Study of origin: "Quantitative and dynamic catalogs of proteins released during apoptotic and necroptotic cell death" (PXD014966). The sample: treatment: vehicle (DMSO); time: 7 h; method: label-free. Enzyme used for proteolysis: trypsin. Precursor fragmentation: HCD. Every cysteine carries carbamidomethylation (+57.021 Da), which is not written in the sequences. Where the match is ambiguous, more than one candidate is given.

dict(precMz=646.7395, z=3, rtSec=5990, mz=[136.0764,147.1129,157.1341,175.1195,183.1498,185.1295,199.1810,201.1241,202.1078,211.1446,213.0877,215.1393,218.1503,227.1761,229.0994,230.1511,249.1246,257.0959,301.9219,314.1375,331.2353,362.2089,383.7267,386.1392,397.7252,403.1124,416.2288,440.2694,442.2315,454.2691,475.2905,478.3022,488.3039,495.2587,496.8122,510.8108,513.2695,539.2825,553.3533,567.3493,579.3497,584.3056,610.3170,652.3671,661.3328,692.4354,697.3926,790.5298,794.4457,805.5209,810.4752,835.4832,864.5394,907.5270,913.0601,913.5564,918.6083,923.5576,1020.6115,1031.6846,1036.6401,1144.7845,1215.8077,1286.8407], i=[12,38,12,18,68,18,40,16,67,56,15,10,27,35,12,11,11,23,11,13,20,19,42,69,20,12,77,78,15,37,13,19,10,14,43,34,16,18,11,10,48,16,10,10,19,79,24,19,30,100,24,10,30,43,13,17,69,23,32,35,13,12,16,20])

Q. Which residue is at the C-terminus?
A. Lysine (K)

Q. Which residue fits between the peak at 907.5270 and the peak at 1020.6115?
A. The step is 113.0845; leucine or isoleucine (L/I) has residue mass 113.0841 and matches it.

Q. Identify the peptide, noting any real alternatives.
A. IPPDTKAALLLLLTFLAK
Estimated probability: 0.99

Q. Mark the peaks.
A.
147.1129	y1
157.1341	internal AL-CO
183.1498	a2
185.1295	internal AL
199.1810	internal LL-CO
201.1241	y2-NH3
211.1446	b2
213.0877	internal PD
215.1393	internal LT
218.1503	y2
227.1761	internal LL
230.1511	internal TK
249.1246	internal TF
314.1375	internal PDT
331.2353	y3
362.2089	b7(2+)
397.7252	b8(2+)
442.2315	internal PDTK
454.2691	b9(2+)
475.2905	internal LLTF
478.3022	y4
510.8108	b10(2+)
513.2695	internal PDTKA
539.2825	internal PPDTK
567.3493	b11(2+)
579.3497	y5
584.3056	internal PDTKAA
610.3170	internal PPDTKA
652.3671	b6
692.4354	y6
794.4457	b8
805.5209	y7
864.5394	y16(2+)
907.5270	b9
913.0601	y17(2+)
913.5564	y17(2+) M+1
918.6083	y8
1020.6115	b10
1031.6846	y9
1144.7845	y10
1215.8077	y11
1286.8407	y12

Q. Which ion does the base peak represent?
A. m/z 805.5209 is identified as y7, representing the last 7 residues (LLTFLAK), charge 1+.

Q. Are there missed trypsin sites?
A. 1; cleavage was missed after K6.

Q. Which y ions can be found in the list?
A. y1, y2, y3, y4, y5, y6, y7, y8, y9, y10, y11, y12, y16 and y17.

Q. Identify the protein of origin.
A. Importin-4 (IPO4, Q8TEX9), residues 1036 to 1053.